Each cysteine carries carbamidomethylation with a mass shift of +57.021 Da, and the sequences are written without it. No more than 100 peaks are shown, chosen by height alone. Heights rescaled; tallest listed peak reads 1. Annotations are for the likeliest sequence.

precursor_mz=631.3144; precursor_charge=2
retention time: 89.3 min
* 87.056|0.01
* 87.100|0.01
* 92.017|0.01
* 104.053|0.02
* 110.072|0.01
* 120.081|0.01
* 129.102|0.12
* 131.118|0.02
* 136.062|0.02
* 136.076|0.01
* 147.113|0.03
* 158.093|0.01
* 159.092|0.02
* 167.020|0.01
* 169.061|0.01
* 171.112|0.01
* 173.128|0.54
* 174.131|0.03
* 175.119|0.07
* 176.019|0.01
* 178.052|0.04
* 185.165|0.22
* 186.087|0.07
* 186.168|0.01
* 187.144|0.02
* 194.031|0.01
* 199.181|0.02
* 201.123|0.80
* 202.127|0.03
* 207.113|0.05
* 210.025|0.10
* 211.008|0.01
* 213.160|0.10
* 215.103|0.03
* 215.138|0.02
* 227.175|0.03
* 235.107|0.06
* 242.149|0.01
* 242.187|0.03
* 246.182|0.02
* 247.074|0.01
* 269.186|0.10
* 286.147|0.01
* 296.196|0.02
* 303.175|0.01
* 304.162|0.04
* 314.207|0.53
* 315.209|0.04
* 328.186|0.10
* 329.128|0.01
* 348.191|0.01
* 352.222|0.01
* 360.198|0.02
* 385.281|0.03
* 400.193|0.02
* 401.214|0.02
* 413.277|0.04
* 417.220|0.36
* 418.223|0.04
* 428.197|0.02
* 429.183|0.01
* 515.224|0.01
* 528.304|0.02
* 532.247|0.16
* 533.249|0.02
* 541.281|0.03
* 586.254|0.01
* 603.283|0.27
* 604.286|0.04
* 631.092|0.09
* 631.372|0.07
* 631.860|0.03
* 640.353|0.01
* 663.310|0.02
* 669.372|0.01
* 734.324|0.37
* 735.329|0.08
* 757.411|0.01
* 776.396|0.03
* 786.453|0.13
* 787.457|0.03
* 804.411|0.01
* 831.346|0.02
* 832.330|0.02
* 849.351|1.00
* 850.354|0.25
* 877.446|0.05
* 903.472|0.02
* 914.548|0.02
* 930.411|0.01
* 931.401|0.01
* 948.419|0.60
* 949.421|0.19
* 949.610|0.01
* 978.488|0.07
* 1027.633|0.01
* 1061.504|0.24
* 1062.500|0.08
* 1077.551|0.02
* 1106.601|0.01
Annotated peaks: 175.119 = y1 +R, 303.175 = y2 +Q, 360.198 = y3 +G, 417.220 = y4 +G, 532.247 = y5 +D, 603.283 = y6 +A, 734.324 = y7 +M, 849.351 = y8 +D, 948.419 = y9 +V, 1061.504 = y10 +L, 201.123 = b2 +SL, 314.207 = b3 +L, 413.277 = b4 +V, 528.304 = b5 +D, 158.093 = y1-NH3, 286.147 = y2-NH3, 400.193 = y4-NH3, 515.224 = y5-NH3, 586.254 = y6-NH3, 831.346 = y8-H2O, 832.330 = y8-NH3, 930.411 = y9-H2O, 931.401 = y9-NH3, 296.196 = b3-H2O, 173.128 = a2, 385.281 = a4, 185.165 = internal LV-CO, 199.181 = internal LL-CO, 213.160 = internal LV, 215.103 = internal VD, 227.175 = internal LL, 247.074 = internal DM, 328.186 = internal LVD, 104.053 = immonium M, 174.131 = a2 isotope, 186.168 = internal LV-CO isotope, 202.127 = b2 isotope, 315.209 = b3 isotope, 418.223 = y4 isotope, 533.249 = y5 isotope, 604.286 = y6 isotope, 735.329 = y7 isotope, 850.354 = y8 isotope, 949.421 = y9 isotope, 1062.500 = y10 isotope
Interpretation: SLLVDMADGGQR
How sure: near certain
Modifications: none
Formula: C51H88N16O19S
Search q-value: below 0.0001
Precursor neutral mass: 1260.614 Da
Order not shown by the fragments: S1-L2
Likely also present: ANVTTLMLDER, charge 2, m/z 631.82; its peaks: 186.087 = b2, 304.162 = y2, 663.310 = y5, 776.396 = y6, 877.446 = y7, 978.488 = y8

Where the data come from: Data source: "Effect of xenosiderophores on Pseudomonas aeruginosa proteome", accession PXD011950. The sample was taken from Pseudomonas aeruginosa PAO1. Sample details: strain: PAO1; material: cell lysate; medium: iron-starvation medium. The proteins had been digested by trypsin. What were the spectra measured on? Q Exactive.